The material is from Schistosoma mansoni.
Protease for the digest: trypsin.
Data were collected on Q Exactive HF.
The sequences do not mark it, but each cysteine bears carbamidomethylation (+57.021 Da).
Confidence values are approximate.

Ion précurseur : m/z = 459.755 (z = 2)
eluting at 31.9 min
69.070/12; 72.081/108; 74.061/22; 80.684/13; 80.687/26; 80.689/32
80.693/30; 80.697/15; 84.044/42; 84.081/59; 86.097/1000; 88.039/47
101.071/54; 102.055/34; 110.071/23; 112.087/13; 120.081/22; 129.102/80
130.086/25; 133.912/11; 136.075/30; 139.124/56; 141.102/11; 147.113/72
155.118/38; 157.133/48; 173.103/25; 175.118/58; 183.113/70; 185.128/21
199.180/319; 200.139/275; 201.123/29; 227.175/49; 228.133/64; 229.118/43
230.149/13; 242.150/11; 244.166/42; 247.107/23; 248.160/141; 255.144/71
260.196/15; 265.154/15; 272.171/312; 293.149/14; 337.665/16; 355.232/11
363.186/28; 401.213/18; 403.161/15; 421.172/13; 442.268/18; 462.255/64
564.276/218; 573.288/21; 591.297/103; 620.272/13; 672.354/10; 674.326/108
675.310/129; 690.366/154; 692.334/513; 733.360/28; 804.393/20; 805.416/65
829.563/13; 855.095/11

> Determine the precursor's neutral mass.
The expression (m/z − 1.00728) × 2 evaluates to 917.495 Da.

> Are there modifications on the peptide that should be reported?
No, there is none to report.

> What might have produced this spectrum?
IIQYEPR (99%)

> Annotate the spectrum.
86.097: imm(L/I)
692.334: y5
199.180: a2
272.171: y2
564.276: y4
675.310: y5-NH3
674.326: y5-H2O
255.144: y2-NH3
805.416: y6
175.118: y1
101.071: imm(Q)
227.175: b2
84.044: imm(E-H2O)
102.055: imm(E)
136.075: imm(Y)
401.213: y3
337.665: y5-H2O²⁺
403.161: int. QYE-H2O
112.087: imm(R-NH3)
421.172: int. QYE
355.232: b3
242.150: int. IQ
Probable second peptide in the scan: NLVEVDTK [z=2] - y1 147.113, b2 228.133, y2 248.160, y3 363.186, y4 462.255, y5 591.297, y6 690.366